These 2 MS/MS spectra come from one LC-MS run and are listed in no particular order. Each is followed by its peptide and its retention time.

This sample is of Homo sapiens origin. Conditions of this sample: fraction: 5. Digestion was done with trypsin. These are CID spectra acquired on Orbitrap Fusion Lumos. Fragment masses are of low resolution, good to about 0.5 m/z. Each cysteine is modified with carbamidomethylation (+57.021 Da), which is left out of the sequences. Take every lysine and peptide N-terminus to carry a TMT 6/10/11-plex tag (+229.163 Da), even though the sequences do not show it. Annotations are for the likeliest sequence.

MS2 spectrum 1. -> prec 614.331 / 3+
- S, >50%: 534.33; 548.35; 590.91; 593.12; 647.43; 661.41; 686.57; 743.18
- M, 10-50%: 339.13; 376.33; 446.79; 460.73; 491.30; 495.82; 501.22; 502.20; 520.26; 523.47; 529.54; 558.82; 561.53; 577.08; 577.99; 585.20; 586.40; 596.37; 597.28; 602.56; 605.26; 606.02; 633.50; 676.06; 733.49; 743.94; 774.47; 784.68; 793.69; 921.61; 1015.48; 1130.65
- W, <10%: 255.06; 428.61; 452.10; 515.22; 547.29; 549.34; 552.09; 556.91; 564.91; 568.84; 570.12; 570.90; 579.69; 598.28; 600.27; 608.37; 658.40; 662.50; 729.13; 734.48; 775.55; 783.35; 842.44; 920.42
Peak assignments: 376.33 [y1] | 460.73 [b5++] | 491.30 [y2] | 529.54 [y7++] | 534.33 [b6++] | 548.35 [y3] | 549.34 [y3 13C] | 590.91 [b7++] | 608.37 [parent-H2O+++] | 647.43 [b8++] | 661.41 [y4] | 662.50 [y4 13C] | 676.06 [b9++] | 733.49 [b10++] | 774.47 [y5] | 775.55 [y5 13C] | 783.35 [b4] | 920.42 [b5] | 921.61 [y6]
Interpretation: YGM(+15.99)WHFLLGDK (99%)
Eluted at 104.4 min

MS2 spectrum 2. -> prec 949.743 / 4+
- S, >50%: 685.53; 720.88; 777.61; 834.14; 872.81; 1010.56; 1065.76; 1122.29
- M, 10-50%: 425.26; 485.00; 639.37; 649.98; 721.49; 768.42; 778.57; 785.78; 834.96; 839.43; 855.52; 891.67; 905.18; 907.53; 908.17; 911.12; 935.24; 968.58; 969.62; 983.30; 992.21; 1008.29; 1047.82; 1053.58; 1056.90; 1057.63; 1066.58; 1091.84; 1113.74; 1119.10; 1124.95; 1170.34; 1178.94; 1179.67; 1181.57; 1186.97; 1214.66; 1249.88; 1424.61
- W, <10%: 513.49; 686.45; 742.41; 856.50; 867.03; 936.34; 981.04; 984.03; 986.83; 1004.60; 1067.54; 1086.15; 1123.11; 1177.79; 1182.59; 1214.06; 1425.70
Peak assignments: 425.26 [y3] | 485.00 [b6++] | 513.49 [b7++] | 639.37 [y5] | 685.53 [b11++] | 742.41 [b4] | 768.42 [y6] | 777.61 [b13++] | 839.43 [y7] | 855.52 [b5] | 856.50 [b5 13C] | 891.67 [y13++] | 907.53 [b15++] | 935.24 [y14++] | 968.58 [b6] | 969.62 [b6 13C] | 992.21 [y15++] | 1008.29 [b17++] | 1065.76 [y16++] | 1122.29 [y17++] | 1177.79 [b18-H2O++] | 1178.94 [y18++] | 1181.57 [y10] | 1182.59 [y10 13C] | 1186.97 [b18++] | 1214.06 [y19++] | 1249.88 [y20++] | 1424.61 [y12] | 1425.70 [y12 13C]
Interpretation: TFTYLLGSDAAALLFNSKNEDLNAEDVYSR (99%)
Eluted at 156.1 min